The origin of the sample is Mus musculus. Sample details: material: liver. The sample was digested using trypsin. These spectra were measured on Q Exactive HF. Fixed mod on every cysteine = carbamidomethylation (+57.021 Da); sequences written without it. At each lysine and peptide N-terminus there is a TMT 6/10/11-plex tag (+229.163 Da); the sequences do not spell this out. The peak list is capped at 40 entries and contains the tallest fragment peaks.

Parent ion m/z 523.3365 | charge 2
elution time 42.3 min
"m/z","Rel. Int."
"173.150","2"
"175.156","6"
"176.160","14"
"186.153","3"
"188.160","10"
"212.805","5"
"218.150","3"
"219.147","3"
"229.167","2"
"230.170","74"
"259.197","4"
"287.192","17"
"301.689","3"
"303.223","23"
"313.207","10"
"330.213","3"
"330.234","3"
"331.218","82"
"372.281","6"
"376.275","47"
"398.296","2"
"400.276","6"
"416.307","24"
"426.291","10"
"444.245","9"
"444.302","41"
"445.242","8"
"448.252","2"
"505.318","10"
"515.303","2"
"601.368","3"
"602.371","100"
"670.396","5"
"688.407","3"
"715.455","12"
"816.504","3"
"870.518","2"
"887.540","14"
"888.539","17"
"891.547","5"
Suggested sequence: TITVVQR, toss-up, 55% or LTTGIRR, long shot, 5% or something else, toss-up, 40%
Neutral mass: 1044.658 Da
Peak assignments (top candidate): y5^2+ 301.689, a1 303.223, b1 331.218, a2 416.307, b2-H2O 426.291, b2 444.302, y5 602.371, y6 715.455